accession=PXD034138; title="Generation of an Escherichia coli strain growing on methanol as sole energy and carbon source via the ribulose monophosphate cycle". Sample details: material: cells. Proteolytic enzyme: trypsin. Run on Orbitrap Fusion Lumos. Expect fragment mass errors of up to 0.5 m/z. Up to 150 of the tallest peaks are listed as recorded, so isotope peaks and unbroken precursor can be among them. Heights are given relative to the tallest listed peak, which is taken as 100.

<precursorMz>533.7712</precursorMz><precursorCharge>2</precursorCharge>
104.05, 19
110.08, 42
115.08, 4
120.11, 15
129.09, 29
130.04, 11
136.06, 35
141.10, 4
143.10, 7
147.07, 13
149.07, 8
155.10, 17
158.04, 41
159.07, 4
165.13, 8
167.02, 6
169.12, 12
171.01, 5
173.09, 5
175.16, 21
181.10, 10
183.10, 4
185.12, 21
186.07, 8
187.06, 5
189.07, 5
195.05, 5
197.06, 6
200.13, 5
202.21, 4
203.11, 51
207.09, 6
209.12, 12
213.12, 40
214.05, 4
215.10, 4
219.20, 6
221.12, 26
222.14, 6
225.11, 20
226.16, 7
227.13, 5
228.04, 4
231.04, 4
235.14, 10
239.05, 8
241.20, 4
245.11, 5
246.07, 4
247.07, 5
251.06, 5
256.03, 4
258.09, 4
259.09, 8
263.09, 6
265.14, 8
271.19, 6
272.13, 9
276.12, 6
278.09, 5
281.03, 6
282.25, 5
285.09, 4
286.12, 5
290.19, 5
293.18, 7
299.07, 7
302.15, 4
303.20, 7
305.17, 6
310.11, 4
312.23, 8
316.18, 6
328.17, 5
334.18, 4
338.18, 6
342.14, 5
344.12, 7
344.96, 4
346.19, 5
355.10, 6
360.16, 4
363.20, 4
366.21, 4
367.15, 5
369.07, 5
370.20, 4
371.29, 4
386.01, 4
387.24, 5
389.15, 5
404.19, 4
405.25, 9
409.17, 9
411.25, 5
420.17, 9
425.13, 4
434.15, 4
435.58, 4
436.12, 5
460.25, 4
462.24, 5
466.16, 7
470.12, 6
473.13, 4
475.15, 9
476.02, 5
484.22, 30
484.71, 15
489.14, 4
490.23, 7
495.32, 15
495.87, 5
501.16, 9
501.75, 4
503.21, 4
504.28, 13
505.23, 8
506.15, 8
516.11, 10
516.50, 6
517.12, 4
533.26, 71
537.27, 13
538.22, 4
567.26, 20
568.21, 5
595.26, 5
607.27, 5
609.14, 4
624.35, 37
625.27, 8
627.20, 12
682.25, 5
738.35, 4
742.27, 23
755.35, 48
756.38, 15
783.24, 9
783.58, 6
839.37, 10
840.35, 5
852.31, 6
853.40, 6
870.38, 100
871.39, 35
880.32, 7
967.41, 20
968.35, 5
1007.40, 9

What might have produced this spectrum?
1. VPDMSAYRK | 99%

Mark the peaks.
104.05 Imm-M | 129.09 y1-H2O | 136.06 Imm-Y | 147.07 y1 | 169.12 a2 | 197.06 b2 | 303.20 y2 | 312.23 b3 | 425.13 b4-H2O | 466.16 y3 | 484.22 y8^2+ | 537.27 y4 | 538.22 y4 M+1 | 624.35 y5 | 625.27 y5 M+1 | 755.35 y6 | 756.38 y6 M+1 | 870.38 y7 | 871.39 y7 M+1 | 967.41 y8 | 968.35 y8 M+1

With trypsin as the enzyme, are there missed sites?
1 in total, after R8.

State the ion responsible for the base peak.
The signal at m/z 870.38 corresponds to y7, namely the last 7 residues (DMSAYRK), charge 1+.

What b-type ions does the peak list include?
b2 and b3.